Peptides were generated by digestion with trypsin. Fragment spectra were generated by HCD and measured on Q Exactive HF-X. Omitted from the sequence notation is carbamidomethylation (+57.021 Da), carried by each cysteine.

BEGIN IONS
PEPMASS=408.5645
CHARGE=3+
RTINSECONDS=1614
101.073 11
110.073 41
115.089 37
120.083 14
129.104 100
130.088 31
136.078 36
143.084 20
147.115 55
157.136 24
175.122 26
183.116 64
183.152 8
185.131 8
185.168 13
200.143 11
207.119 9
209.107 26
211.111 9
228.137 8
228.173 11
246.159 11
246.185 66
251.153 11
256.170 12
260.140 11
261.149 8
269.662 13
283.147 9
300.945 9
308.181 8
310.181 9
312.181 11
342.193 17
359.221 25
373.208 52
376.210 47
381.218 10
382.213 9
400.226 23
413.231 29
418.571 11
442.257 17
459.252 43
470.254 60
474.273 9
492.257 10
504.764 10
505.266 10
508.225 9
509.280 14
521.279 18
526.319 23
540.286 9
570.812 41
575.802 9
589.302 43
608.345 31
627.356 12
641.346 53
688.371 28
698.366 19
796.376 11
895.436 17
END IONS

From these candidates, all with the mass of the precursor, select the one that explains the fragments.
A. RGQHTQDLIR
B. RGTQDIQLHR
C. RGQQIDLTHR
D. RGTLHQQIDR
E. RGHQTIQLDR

Answer: C (RGQQIDLTHR). Count the b and y ions that match: 3 for A, 2 for B, 9 for C, 1 for D and 2 for E.

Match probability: 0.99
Labelled peaks:
m/z 470.254: b4
m/z 641.346: y5
m/z 110.073: immonium H
m/z 413.231: y3
m/z 175.122: y1
m/z 526.319: y4
m/z 698.366: b6
m/z 342.193: b3
m/z 442.257: a4
m/z 101.073: immonium Q
m/z 312.181: y2
m/z 207.119: y3²⁺